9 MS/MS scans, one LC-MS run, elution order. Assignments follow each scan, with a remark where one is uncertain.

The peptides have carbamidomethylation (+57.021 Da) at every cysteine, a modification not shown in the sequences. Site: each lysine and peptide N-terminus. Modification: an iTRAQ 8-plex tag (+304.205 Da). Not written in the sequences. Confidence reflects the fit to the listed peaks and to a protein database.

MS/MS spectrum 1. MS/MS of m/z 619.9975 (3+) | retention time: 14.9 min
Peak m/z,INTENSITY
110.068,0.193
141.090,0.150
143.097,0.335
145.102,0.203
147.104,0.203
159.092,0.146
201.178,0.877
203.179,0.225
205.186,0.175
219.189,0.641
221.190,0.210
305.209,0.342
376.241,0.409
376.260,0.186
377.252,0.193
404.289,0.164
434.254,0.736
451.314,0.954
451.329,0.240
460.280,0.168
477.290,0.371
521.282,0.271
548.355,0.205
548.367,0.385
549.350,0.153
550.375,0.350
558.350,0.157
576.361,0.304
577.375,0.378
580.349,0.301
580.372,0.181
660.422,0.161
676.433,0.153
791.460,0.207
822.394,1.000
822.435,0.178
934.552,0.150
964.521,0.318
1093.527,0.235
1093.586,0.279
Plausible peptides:
- ESWDLNTQEK (near certain)
Explained intensity: 31%
Fragment matches:
m/z 822.394: b4
m/z 451.314: y1
m/z 434.254: b1
m/z 305.209: tag ion
m/z 521.282: b2
m/z 791.460: y4-H2O
m/z 580.372: y2
m/z 159.092: Imm-W

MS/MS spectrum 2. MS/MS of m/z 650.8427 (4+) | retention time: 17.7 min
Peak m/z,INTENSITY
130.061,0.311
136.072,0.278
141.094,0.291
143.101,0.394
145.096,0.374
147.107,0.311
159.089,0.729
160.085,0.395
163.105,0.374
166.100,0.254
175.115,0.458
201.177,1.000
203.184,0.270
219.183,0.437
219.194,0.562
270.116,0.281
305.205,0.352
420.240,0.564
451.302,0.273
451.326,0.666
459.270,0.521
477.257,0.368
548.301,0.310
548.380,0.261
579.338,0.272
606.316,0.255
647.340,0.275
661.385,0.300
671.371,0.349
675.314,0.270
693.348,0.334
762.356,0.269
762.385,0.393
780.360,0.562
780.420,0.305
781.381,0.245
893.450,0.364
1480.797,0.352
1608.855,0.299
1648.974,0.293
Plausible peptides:
- DGESSIVEWNESEGAVKR (very likely)
Explained intensity: 29%
Fragment matches:
m/z 159.089: Imm-W
m/z 420.240: b1
m/z 780.360: b5
m/z 175.115: y1
m/z 477.257: b2
m/z 893.450: b6
m/z 693.348: b4
m/z 1608.855: y11
m/z 675.314: b4-H2O
m/z 762.356: b5-H2O
m/z 606.316: b3

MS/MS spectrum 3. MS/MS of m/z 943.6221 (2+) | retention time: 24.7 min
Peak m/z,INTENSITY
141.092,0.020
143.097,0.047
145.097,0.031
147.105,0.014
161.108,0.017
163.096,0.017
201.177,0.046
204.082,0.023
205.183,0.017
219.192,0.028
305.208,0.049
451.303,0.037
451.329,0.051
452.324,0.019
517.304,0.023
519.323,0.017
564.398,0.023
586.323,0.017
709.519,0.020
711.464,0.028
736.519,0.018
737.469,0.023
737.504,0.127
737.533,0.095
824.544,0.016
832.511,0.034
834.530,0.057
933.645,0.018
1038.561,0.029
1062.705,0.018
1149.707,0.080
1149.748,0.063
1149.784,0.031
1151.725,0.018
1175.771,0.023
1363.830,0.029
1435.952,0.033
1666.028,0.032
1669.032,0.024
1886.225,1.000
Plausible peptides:
- KPVELFLK (very likely)
Explained intensity: 16%
Fragment matches:
m/z 737.504: b1
m/z 1149.707: y7
m/z 305.208: tag ion
m/z 711.464: y3
m/z 564.398: y2
m/z 1175.771: b5
m/z 709.519: a1
m/z 824.544: y4

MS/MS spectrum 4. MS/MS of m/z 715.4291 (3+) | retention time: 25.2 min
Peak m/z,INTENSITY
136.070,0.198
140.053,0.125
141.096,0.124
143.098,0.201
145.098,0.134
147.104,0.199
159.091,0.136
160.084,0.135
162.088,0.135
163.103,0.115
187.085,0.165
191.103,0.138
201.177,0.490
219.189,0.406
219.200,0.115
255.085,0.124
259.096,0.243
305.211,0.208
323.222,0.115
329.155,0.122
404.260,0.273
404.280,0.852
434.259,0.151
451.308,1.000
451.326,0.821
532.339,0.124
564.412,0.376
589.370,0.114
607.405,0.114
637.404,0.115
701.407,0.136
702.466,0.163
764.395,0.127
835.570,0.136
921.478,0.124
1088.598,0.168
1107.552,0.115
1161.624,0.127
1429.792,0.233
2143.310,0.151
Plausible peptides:
- VPNVPGGAGGGAASALLK (toss-up)
Fragment matches:
m/z 404.280: b1
m/z 451.326: y1
m/z 564.412: y2
m/z 305.211: tag ion
m/z 835.570: y5

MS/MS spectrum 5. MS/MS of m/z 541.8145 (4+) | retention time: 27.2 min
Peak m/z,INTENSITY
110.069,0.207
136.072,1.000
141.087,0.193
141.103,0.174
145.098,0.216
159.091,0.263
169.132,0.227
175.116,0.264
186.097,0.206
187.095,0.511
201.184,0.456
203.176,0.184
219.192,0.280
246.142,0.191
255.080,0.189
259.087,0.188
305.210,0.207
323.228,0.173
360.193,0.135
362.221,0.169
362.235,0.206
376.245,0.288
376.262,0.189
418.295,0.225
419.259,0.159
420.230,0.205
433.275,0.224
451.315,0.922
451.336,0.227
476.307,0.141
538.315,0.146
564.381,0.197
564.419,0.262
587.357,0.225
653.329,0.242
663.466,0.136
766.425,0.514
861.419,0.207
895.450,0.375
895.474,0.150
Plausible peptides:
- GPQCNLYVPAPVLK (very likely)
Explained intensity: 18%
Fragment matches:
m/z 451.315: y1
m/z 587.357: b3
m/z 305.210: tag ion
m/z 861.419: b5
m/z 362.235: b1
m/z 663.466: y3

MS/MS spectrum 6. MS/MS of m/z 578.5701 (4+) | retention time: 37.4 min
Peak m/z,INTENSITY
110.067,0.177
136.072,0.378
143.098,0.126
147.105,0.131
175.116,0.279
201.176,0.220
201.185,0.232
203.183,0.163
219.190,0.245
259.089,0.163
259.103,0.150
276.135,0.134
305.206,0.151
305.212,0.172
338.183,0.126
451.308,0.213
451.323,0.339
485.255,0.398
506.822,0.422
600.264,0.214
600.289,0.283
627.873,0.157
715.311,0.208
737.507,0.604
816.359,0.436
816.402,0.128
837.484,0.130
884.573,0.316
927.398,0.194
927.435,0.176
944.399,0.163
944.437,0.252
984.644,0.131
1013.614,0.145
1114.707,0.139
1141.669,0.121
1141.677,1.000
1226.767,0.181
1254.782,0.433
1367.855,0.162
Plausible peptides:
- KFQELLQTDDFYR (near certain)
Explained intensity: 58%
Fragment matches:
m/z 1141.677: b4
m/z 737.507: b1
m/z 816.359: y6
m/z 1254.782: b5
m/z 506.822: b3^2
m/z 485.255: y3
m/z 884.573: b2
m/z 600.289: y4
m/z 175.116: y1
m/z 715.311: y5
m/z 927.398: y7-NH3
m/z 1226.767: a5
m/z 305.212: tag ion
m/z 944.399: y7
m/z 1367.855: b6
m/z 276.135: int FQ
m/z 984.644: a3
m/z 338.183: y2

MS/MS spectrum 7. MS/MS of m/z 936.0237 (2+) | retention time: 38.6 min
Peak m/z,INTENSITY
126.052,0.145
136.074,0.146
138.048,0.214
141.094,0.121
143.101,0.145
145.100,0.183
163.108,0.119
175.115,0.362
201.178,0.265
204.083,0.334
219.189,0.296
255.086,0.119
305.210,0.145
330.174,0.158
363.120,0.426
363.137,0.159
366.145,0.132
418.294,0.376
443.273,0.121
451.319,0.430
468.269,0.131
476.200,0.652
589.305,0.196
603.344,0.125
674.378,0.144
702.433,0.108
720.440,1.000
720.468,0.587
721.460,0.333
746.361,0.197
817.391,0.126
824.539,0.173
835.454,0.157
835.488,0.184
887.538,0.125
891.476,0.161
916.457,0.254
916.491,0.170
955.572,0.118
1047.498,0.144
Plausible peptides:
- YYDAVMPYLK (near certain)
Explained intensity: 18%
Fragment matches:
m/z 451.319: y1
m/z 916.457: b5
m/z 746.361: b3
m/z 136.074: Imm-Y
m/z 305.210: tag ion
m/z 1047.498: b6
m/z 468.269: b1
m/z 817.391: b4
m/z 603.344: a2

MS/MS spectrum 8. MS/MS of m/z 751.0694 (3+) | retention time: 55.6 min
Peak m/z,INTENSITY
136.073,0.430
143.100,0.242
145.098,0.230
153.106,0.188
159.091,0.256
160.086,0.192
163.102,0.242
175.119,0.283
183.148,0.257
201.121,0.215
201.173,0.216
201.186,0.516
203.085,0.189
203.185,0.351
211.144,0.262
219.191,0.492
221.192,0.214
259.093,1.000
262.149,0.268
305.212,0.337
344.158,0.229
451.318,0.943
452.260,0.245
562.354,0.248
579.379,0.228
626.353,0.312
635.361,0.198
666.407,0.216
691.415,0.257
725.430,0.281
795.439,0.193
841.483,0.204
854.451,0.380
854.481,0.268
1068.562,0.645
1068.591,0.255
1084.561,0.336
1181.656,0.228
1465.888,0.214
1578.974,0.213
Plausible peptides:
- FSSVEVDLAAM(ox)MAQK (toss-up)
- FSSVEVDLAAMM(ox)AQK (long shot)
Fragment matches, assuming the first:
m/z 451.318: y1
m/z 1068.562: b7
m/z 854.451: b5
m/z 626.353: b3
m/z 725.430: b4
m/z 562.354: y2-NH3
m/z 579.379: y2
m/z 1181.656: b8

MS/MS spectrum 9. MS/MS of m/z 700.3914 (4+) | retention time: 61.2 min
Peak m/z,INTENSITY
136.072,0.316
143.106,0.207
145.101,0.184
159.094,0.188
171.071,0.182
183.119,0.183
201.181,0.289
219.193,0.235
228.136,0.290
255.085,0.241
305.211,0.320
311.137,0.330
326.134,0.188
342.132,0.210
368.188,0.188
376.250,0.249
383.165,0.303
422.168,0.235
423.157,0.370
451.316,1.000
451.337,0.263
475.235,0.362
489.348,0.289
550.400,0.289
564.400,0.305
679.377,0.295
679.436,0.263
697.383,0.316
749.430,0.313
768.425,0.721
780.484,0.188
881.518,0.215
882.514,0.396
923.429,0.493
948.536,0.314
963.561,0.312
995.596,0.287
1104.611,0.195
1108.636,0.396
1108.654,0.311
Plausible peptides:
- TGFSAINLIYFFTAGPDEVK (very likely)
Explained intensity: 33%
Fragment matches:
m/z 451.316: y1
m/z 768.425: b5
m/z 1108.636: b8
m/z 697.383: b4
m/z 948.536: y6
m/z 679.377: b4-H2O
m/z 550.400: y2
m/z 679.436: y3
m/z 881.518: b6
m/z 342.132: int PDE

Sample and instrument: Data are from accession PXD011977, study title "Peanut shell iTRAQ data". Taxonomy: Arachis hypogaea. Digest: trypsin. MS used: TripleTOF 5600.